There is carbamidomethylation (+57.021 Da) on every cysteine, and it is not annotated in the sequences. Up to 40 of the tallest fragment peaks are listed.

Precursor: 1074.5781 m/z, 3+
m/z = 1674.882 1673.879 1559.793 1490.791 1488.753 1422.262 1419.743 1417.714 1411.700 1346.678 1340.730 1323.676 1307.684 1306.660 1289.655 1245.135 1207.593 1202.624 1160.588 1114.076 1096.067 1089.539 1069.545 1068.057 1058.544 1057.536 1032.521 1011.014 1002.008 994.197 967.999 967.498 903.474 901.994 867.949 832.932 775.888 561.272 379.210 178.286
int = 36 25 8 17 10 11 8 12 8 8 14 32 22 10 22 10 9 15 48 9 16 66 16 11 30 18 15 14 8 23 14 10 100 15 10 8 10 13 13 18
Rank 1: LQHYYQFQVVIKPSPDN[+0.9840]IQELYLGSLK (confidence 0.55); LQHYYQFQVVIKPSPDNIQ[+0.9840]ELYLGSLK (confidence 0.20)
The fragments leave the site open.
Measured neutral mass: 3220.712 Da
Identified fragments for the first candidate: 1490.791 y13+ | 1674.882 y15+ | 901.994 y16++ | 1340.730 y23++ | 1422.262 y24++ | 994.197 y25+++ | 379.210 b3+ | 1207.593 b9+ | 1306.660 b10+ | 1419.743 b11+ | 1559.793 y14-H2O+ | 1289.655 b10-NH3+

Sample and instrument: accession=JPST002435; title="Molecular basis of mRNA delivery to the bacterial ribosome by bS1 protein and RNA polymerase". The sample was prepared from Escherichia coli. The study examines how the 30S ribosomal subunit is recruited to mRNAs by ribosomal protein bS1 and RNA polymerase, combining cryo-EM, single-molecule fluorescence and whole-cell cross-linking mass spectrometry. These runs are peptide size-exclusion fractions of one cross-linked E. coli sample enriched by RNA polymerase (RpoB) pull-down, each injected once or twice. Recorded for this sample: fraction: peptide SEC fraction 6. The digestion used trypsin. Acquisition: HCD on Orbitrap Fusion Lumos.